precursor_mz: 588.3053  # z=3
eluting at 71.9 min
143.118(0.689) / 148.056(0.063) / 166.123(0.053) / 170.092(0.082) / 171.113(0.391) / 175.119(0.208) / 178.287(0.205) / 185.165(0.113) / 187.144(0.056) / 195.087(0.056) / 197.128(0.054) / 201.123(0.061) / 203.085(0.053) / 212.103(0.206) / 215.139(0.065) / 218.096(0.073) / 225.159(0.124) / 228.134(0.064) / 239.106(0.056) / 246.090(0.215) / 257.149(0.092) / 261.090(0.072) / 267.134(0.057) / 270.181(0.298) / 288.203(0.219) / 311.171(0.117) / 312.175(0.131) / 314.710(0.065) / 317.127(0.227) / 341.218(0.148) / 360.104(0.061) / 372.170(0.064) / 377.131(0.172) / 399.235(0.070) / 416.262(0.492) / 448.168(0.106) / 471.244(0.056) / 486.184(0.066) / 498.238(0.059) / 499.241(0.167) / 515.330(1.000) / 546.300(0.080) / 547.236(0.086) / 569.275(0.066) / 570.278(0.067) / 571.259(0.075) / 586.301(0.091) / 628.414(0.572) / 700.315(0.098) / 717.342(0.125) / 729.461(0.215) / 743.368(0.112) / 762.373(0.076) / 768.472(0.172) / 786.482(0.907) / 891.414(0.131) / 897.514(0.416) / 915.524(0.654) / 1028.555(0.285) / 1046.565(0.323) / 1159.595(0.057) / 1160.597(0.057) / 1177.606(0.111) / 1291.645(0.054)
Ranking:
  GLVAMNMMEGTLVQIR	99%
Modified residues: none | Molecular formula: C74H131N21O22S3 | Precursor error: +0.1 ppm | Cleavages seen: 14 of 15 | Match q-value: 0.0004 | Protein: Fumarate reductase flavoprotein subunit (frdA, P00363) | Position in protein: 170-185 | Taxon: Escherichia coli | Measured neutral mass: 1761.894 Da | Order not fixed by the main ion series: G1-L2
Peak annotations: 143.12 -> a2, 171.11 -> b2, 175.12 -> y1, 187.14 -> internal-TL-CO, 197.13 -> internal-TL-H2O, 203.09 -> internal-AM, 215.14 -> internal-TL, 218.10 -> internal-MN-CO, 228.13 -> internal-VQ, 246.09 -> internal-MN, 261.09 -> internal-ME, 270.18 -> b3, 288.20 -> y2, 314.71 -> y5 2+, 317.13 -> internal-AMN, 341.22 -> b4, 377.13 -> internal-MNM, 399.24 -> y3-NH3, 416.26 -> y3, 448.17 -> internal-AMNM, 515.33 -> y4, 569.28 -> b6-NH3, 586.30 -> b6, 628.41 -> y5, 700.32 -> b7-NH3, 717.34 -> b7, 729.46 -> y6, 768.47 -> y7-H2O, 786.48 -> y7, 897.51 -> y8-H2O, 915.52 -> y8, 1028.56 -> y9-H2O, 1046.57 -> y9, 1159.60 -> y10-H2O, 1160.60 -> y10-H2O isotope, 1177.61 -> y10, 1291.65 -> y11

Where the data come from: Organism(s): Escherichia coli. Recorded for this sample: run type: fraction series; strain: K12; material: affinity pull-down eluate from cell lysate; genotype: SPA-tagged yacL; treatment: anti-FLAG pull-down, bait YacL; extract: sulfo-SDA crosslinked tryptic peptides, peptide size exclusion fraction; fraction: SEC fraction 09. Peptides were produced with trypsin as the protease. The data come from Orbitrap Fusion Lumos.